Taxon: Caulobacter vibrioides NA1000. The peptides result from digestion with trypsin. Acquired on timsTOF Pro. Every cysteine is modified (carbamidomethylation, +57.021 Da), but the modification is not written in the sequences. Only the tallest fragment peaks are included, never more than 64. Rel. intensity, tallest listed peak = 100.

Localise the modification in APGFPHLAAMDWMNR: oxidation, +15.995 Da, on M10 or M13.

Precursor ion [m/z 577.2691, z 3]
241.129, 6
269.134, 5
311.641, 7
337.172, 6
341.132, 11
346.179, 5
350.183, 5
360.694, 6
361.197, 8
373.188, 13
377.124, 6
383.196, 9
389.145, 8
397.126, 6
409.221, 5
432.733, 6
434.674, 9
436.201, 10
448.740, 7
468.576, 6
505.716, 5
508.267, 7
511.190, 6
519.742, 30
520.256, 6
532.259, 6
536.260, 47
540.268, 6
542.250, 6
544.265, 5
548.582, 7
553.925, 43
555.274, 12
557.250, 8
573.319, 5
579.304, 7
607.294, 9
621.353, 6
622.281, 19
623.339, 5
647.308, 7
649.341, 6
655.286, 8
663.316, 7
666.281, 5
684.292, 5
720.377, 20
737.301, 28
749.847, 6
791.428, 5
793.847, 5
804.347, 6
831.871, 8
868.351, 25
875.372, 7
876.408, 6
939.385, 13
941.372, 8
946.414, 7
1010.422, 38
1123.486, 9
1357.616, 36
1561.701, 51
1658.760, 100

Putting the modification on M13 matches y4(2+) at 311.641, y3 at 436.201 and y5 at 737.301; putting it on M10 does not. site: M13 | peptide: APGFPHLAAMDWM(ox)NR.

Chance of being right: 99%
Matched peaks: 1658.760 = y14; 1561.701 = y13; 536.260 = int. PGFPH; 1010.422 = y8; 1357.616 = y11; 737.301 = y5; 868.351 = y6; 720.377 = b7; 622.281 = y4; 939.385 = y7; 373.188 = b4; 436.201 = y3; 1123.486 = y9; 607.294 = b6; 434.674 = y6(2+); 311.641 = y4(2+); 579.304 = a6; 360.694 = b7(2+); 804.347 = y6-64; 791.428 = b8; 505.716 = y8(2+)